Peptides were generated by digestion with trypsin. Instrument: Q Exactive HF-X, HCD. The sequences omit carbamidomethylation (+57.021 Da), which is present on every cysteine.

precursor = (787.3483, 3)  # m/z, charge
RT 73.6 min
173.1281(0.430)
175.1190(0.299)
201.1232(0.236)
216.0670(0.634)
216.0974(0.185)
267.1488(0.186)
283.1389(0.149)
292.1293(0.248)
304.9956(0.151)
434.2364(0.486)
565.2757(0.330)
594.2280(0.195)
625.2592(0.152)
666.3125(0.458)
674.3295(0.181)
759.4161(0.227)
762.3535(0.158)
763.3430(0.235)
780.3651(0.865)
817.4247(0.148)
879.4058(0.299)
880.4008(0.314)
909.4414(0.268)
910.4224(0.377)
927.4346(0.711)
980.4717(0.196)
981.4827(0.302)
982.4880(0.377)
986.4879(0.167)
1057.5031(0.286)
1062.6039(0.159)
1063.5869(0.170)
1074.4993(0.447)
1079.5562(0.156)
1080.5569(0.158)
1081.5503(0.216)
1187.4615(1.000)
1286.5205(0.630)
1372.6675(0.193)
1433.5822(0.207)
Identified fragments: 175.1190 y(1) | 216.0974 internal-NT | 283.1389 y(5)++ | 434.2364 y(4) | 565.2757 y(5) | 594.2280 b(11)++ | 625.2592 b(6) | 666.3125 y(6) | 762.3535 y(7)-H2O | 763.3430 y(7)-NH3 | 780.3651 y(7) | 909.4414 y(8)-H2O | 910.4224 y(8)-NH3 | 927.4346 y(8) | 1074.4993 y(9) | 1187.4615 b(11) | 1286.5205 b(12) | 1433.5822 b(13)
Interpretation: DSVGEHFQDGDVFFNTMGTTR (probable, 90%)
Mass error: +2.3 ppm; Share of listed intensity explained: 57%